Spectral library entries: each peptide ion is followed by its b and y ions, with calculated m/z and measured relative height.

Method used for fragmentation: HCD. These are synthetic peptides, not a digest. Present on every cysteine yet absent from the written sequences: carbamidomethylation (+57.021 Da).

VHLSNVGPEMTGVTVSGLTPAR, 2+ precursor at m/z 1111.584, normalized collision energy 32
175.119/0.060 <y1>
237.135/0.910 <b2>
343.209/0.180 <y3>
350.219/0.580 <b3>
437.251/0.120 <b4>
444.257/0.070 <y4>
551.294/0.300 <b5>
614.362/0.070 <y6>
650.362/0.420 <b6>
701.394/0.150 <y7>
707.383/0.120 <b7>
758.395/0.020 <y15^2+>
800.462/0.050 <y8>
901.510/0.160 <y9>
933.479/0.040 <b9>
993.520/0.020 <y20^2+>
1000.579/0.030 <y10>
1057.600/0.220 <y11>
1062.049/0.120 <y21^2+>
1064.519/0.030 <b10>
1158.648/0.170 <y12>
1165.567/0.020 <b11>
1222.589/0.020 <b12>
1289.688/0.140 <y13>
1321.657/0.040 <b13>
1418.731/0.030 <y14>
1515.784/0.380 <y15>
1572.805/1.000 <y16>
1671.873/0.190 <y17>
1785.916/0.110 <y18>
1872.948/0.260 <y19>
1986.032/0.130 <y20>

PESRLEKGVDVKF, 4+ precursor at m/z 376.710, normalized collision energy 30
166.086/1.000 <y1>
227.103/0.220 <b2>
235.622/0.090 <b4^2+>
294.181/0.610 <y2>
299.831/0.070 <b8^3+>
304.176/0.050 <y5^2+>
332.854/0.050 <b9^3+>
356.685/0.120 <b6^2+>
371.196/0.280 <b10^3+>
393.250/0.220 <y3>
420.732/0.190 <b7^2+>
426.579/0.220 <y11^3+>
446.917/0.070 <b12^3+>
449.243/0.450 <b8^2+>
469.593/0.360 <y12^3+>
498.777/0.350 <b9^2+>
508.277/0.490 <y4>
556.291/0.660 <b10^2+>
583.320/0.080 <b5>
605.825/0.100 <b11^2+>
664.366/0.120 <y6>
712.362/0.160 <b6>
840.457/0.060 <b7>
897.479/0.070 <b8>
996.547/0.050 <b9>

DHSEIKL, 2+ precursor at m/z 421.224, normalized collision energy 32
132.102/0.200 <y1>
235.088/0.080 <b4^2+>
253.093/1.000 <b2>
260.197/0.330 <y2>
340.125/0.230 <b3>
355.677/0.030 <b6^2+>
363.711/0.060 <y6^2+>
373.281/0.080 <y3>
469.168/0.750 <b4>
502.324/0.020 <y4>
582.252/0.220 <b5>
589.356/0.120 <y5>
710.347/0.040 <b6>

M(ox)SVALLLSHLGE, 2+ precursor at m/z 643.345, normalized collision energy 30
148.060/0.100 <y1>
205.082/0.060 <y2>
235.075/0.730 <b2>
318.166/0.050 <y3>
334.143/1.000 <b3>
405.180/0.320 <b4>
455.225/0.310 <y4>
484.765/0.070 <b9^2+>
518.264/0.090 <b5>
542.257/0.450 <y5>
631.348/0.050 <b6>
655.341/0.480 <y6>
744.432/0.020 <b7>
768.425/0.580 <y7>
831.464/0.020 <b8>
881.509/0.410 <y8>
952.546/0.770 <y9>
968.523/0.020 <b9>
1051.615/0.220 <y10>
1138.629/0.090 <b11>

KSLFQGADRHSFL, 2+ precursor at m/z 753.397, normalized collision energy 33
132.102/0.153 <y1>
216.134/0.167 <b2>
279.170/0.069 <y2>
329.218/0.153 <b3>
366.202/0.056 <y3>
476.287/0.111 <b4>
502.270/0.056 <b9^2+>
503.261/0.125 <y4>
515.757/0.069 <y9^2+>
570.799/0.125 <b10^2+>
589.291/0.153 <y10^2+>
604.345/0.056 <b5>
614.315/0.250 <b11^2+>
645.833/0.069 <y11^2+>
659.362/0.389 <y5>
687.849/0.181 <b12^2+>
689.349/0.139 <y12^2+>
845.426/0.125 <y7>
847.431/0.069 <b8>
902.448/1.000 <y8>
1030.506/0.486 <y9>
1177.575/0.583 <y10>
1290.659/0.153 <y11>
1377.691/0.264 <y12>

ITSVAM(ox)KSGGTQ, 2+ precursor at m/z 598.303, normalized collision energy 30
147.076/0.460 <y1>
215.139/0.570 <b2>
248.124/0.090 <y2>
302.171/0.060 <b3>
362.167/0.020 <y4>
398.187/0.210 <y8^2+>
447.721/0.090 <y9^2+>
449.199/0.040 <y5>
472.277/0.040 <b5>
491.237/0.160 <y10^2+>
541.761/0.160 <y11^2+>
577.294/0.300 <y6>
795.367/1.000 <y8>
894.435/0.220 <y9>
948.482/0.060 <b10>
981.467/0.650 <y10>
1049.530/0.030 <b11>
1082.515/0.170 <y11>

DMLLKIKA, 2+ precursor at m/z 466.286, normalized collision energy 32
218.150/0.450 <y2>
247.075/1.000 <b2>
286.710/0.020 <y5^2+>
331.234/0.330 <y3>
343.252/0.200 <y6^2+>
360.159/0.400 <b3>
408.772/0.120 <y7^2+>
459.329/0.480 <y4>
473.243/0.080 <b4>
572.413/0.760 <y5>
685.497/0.650 <y6>
714.422/0.110 <b6>
816.538/0.020 <y7>